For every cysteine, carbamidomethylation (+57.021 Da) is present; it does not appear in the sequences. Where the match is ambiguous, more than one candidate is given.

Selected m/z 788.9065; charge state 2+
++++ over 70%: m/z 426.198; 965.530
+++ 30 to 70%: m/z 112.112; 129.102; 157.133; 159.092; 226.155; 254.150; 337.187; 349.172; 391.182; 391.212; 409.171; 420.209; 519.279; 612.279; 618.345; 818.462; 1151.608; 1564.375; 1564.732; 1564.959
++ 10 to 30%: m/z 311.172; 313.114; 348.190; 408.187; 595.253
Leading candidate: [Delta:H(2)C(2)]-LNGDWFSIVVASDK
Certainty: highly likely, 85%
Alternative assignments: something unlisted (less likely, 15%)
PTMs: an acetaldehyde adduct on the N-terminus; Precursor error: +3.3 ppm; Intensity explained: 76%; Bonds covered: 9 of 13; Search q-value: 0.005; Precursor neutral mass: 1575.798 Da
Annotation:
  112.11 a1
  129.10 y1-H2O
  159.09 Imm-W
  226.16 a2
  254.15 b2
  311.17 b3
  348.19 FSI internal
  349.17 y3
  408.19 b4-H2O
  409.17 b4-NH3
  420.21 y4
  426.20 b4
  519.28 y5
  595.25 b5-NH3
  612.28 b5
  618.35 y6
  818.46 y8
  965.53 y9
  1151.61 y10

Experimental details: The origin of the sample is Rattus norvegicus. Conditions of this sample: method: nanoLC-MS/MS, data-dependent acquisition, label-free. Protease used: trypsin.